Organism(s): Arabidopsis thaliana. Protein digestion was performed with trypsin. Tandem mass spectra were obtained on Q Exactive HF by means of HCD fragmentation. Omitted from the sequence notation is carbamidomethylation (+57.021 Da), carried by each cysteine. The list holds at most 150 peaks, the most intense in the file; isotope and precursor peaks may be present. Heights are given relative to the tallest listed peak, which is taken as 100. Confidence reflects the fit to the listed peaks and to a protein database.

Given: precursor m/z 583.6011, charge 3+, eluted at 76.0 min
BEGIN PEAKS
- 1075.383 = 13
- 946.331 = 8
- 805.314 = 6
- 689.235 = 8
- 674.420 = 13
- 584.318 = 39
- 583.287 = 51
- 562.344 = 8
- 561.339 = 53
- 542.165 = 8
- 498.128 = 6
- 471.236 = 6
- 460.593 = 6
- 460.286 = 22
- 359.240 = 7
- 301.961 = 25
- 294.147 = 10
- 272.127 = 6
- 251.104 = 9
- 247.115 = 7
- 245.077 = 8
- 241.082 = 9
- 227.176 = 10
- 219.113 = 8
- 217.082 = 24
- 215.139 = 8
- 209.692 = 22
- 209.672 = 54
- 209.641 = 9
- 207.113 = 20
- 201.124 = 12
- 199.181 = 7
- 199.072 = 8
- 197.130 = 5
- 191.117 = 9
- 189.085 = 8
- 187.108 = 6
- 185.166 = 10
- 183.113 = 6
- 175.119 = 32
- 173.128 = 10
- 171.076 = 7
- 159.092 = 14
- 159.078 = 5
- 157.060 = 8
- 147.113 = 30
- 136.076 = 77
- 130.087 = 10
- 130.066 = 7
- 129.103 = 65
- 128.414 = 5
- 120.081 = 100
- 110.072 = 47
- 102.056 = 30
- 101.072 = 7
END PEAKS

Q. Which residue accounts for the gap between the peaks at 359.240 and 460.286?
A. The two peaks differ by 101.046; this matches threonine (T), residue mass 101.048.

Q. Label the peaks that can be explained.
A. 175.119 y1 +R, 359.240 y3 +AL, 460.286 y4 +T, 561.339 y5 +T, 674.420 y6 +L, 542.165 b4, 689.235 b5 +F, 946.331 b7 +QE, 1075.383 b8 +E, 101.072 imm Q, 102.056 imm E, 110.072 imm H, 120.081 imm F, 562.344 y5 M+1

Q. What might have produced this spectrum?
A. {"CDHEFQEELTTALR": "99%"}

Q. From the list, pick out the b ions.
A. b4, b5, b7 and b8.

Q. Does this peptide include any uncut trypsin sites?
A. It has none.

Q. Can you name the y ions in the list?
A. y1, y3, y4, y5 and y6.